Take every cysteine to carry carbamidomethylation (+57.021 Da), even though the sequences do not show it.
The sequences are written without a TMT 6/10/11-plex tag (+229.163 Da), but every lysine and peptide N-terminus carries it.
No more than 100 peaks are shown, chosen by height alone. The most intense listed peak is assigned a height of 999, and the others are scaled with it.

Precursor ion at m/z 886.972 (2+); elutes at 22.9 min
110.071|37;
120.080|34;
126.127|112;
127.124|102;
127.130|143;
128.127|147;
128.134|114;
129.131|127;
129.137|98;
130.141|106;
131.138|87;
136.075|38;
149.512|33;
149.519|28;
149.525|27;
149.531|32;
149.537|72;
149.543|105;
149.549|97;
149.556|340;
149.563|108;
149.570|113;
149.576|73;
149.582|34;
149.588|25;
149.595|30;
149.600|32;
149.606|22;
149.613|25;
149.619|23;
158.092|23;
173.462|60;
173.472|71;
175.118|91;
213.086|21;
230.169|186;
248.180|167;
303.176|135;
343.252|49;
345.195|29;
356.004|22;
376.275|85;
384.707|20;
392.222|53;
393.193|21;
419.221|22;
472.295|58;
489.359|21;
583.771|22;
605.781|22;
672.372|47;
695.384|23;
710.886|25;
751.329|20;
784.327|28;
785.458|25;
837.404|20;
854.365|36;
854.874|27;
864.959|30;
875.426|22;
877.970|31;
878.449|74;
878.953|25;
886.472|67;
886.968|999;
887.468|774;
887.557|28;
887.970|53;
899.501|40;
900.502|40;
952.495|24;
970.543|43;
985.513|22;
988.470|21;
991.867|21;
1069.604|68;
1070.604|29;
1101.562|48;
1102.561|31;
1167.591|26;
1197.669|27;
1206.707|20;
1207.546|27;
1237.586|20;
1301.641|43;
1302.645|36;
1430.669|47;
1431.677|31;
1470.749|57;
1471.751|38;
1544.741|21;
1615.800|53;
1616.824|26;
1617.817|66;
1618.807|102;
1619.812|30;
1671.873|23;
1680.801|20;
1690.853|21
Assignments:
175.118 → y1
303.176 → y3
988.470 → y10
1101.562 → y11
1301.641 → y13
1430.669 → y14
343.252 → b1
472.295 → b2
672.372 → b4
785.458 → b5
899.501 → b6
970.543 → b7
1069.604 → b8
1197.669 → b9
1470.749 → b12
158.092 → y1-NH3
393.193 → y8-H2O++
877.970 → prec-H2O++
878.449 → prec-NH3++
886.968 → prec++
230.169 → intact tag
126.127 → tag reporter
127.124 → tag reporter
127.130 → tag reporter
128.127 → tag reporter
128.134 → tag reporter
129.131 → tag reporter
129.137 → tag reporter
130.141 → tag reporter
131.138 → tag reporter
878.953 → prec-NH3++ isotope
887.468 → prec++ isotope
887.970 → prec++ 2nd isotope
900.502 → b6 isotope
1070.604 → b8 isotope
1102.561 → y11 isotope
1302.645 → y13 isotope
1431.677 → y14 isotope
1471.751 → b12 isotope
ID: LEAELNAVQTGDGAR
Confidence: 0.99
Modifications: only the fixed ones
Elemental formula: C71[13C]4H126N21[15N]O27
Cleavages seen: 10 of 14
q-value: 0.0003
Protein: F-box domain-containing protein (CTHT_0040190, G0S8S7)
Position in protein: 164-178
Protein's organism: Chaetomium thermophilum
Observed mass: 1771.929 Da

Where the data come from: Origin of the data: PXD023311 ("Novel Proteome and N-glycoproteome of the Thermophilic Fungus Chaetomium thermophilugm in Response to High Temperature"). The origin of the sample is Thermochaetoides thermophila. Conditions of this sample: strain: CGMCC 3.17990; material: mycelium; medium: CCM medium; time: 3 days growth; temperature: 30, 50 and 55 °C mixed in one TMT set; fraction: 6. enzyme=trypsin. The peptide ions were fragmented by HCD; the mass spectrometer was Q Exactive Plus.